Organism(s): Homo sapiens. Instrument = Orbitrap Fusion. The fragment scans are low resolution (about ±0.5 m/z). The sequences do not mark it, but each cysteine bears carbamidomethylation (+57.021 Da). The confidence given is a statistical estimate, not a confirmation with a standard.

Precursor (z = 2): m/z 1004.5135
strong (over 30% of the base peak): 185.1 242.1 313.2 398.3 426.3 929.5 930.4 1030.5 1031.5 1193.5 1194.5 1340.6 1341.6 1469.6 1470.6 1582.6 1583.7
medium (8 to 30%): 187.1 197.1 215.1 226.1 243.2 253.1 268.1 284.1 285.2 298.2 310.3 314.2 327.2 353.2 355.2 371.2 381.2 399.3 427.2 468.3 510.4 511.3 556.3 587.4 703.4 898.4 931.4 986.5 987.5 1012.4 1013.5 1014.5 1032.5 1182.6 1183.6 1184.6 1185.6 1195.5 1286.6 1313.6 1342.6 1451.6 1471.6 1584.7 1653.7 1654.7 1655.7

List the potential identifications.
AGLLALEFYTPEAFNWR(+10) - confident

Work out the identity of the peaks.
ion	m/z
y1	185.1
b3	242.1
a4	327.2
y2-H2O	353.2
b4	355.2
y2	371.2
a5	398.3
b5	426.3
y3-NH3	468.3
y5	703.4
y7	929.5
y7 isotope	930.4
y8-H2O	1012.4
y8	1030.5
y8 isotope	1031.5
y9	1193.5
y9 isotope	1194.5
y10	1340.6
y10 isotope	1341.6
y11-H2O	1451.6
y11	1469.6
y11 isotope	1470.6
y12	1582.6
y12 isotope	1583.7
y13	1653.7

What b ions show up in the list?
b3, b4 and b5.

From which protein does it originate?
Dipeptidyl peptidase 3 (DPP3, Q9NY33), residues 549 to 565.

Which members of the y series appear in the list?
y1, y2, y5, y7, y8, y9, y10, y11, y12 and y13.

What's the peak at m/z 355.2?
The annotation at m/z 355.2 is b4, which stands for the first 4 residues (AGLL), charge 1+.